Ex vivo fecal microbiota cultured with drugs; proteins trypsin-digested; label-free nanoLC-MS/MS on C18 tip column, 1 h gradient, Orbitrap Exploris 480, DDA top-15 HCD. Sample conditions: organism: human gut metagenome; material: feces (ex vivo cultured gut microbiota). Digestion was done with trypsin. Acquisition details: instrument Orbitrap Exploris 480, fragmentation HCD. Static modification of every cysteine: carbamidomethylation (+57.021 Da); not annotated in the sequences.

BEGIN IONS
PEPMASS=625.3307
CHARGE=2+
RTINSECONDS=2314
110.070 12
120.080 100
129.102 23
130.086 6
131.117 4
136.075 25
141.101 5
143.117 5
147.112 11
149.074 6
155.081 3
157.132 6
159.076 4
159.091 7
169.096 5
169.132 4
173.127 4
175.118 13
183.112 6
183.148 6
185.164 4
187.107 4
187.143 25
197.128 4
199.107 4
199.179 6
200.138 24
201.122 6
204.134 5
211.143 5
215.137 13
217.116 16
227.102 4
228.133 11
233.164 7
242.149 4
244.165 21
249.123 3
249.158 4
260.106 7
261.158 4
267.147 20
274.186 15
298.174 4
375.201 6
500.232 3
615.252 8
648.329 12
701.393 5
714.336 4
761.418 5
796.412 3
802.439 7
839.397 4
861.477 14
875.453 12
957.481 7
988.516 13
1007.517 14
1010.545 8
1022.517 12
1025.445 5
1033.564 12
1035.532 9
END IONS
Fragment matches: 120.080 immonium F; 175.118 y1; 200.138 a2; 228.133 b2; 274.186 y2; 375.201 b3; 648.329 y6; 761.418 y7; 875.453 y8; 1022.517 y9
Peptide: NLFNITASDVR
Posterior probability: 99%
Also possible: none
Mods: none
Theoretical neutral mass: 1248.6463 Da
Error: +0.5 ppm
Explained intensity: 33%
Bonds covered: 6 of 10
Order taken from the database: N1-L2, T6-D9